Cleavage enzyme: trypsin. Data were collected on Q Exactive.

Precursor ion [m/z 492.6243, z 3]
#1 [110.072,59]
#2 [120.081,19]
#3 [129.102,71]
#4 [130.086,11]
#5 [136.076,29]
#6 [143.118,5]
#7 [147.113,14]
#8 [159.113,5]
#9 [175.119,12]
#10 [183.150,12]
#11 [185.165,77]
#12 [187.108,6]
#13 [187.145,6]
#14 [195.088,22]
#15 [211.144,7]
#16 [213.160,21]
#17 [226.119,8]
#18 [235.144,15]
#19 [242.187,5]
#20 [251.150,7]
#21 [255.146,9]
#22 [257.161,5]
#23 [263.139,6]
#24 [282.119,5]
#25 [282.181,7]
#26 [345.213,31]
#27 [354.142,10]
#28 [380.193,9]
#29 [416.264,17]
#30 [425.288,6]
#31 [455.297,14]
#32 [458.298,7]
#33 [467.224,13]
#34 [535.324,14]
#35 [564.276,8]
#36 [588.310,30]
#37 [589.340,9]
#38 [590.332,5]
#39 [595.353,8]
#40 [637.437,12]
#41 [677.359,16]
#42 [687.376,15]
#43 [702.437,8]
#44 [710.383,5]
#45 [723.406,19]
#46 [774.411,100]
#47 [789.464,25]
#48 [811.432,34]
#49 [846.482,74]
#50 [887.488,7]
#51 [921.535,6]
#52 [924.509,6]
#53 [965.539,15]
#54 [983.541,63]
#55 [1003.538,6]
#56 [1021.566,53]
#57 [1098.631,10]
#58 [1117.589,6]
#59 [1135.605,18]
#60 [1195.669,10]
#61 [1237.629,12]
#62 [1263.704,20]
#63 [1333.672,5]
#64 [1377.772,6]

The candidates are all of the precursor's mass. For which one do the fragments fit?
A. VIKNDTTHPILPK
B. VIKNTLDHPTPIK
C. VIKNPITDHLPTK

It's C: VIKNPITDHLPTK. For the b and y ions, the match counts are 6 for A, 7 for B and 12 for C.

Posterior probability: 99%
Peak identities: imm. H 110.072; y1-H2O 129.102; y1-NH3 130.086; y1 147.113; a2 185.165; b2 213.160; y3 345.213; internal-TDH 354.142; b4 455.297; y4 458.298; internal-ITDH 467.224; b5-NH3 535.324; internal-PITDH 564.276; y5 595.353; internal-PITDHL 677.359; y6 710.383; y7 811.432; y8 924.509; y9 1021.566; y10-H2O 1117.589; y10 1135.605; y11 1263.704
Further peaks fit a co-eluting peptide: HGSLGFLPR (2+, m/z 492.27): y1 175.119; b2 195.088; b3 282.119; y5 589.340; y7 789.464; y8 846.482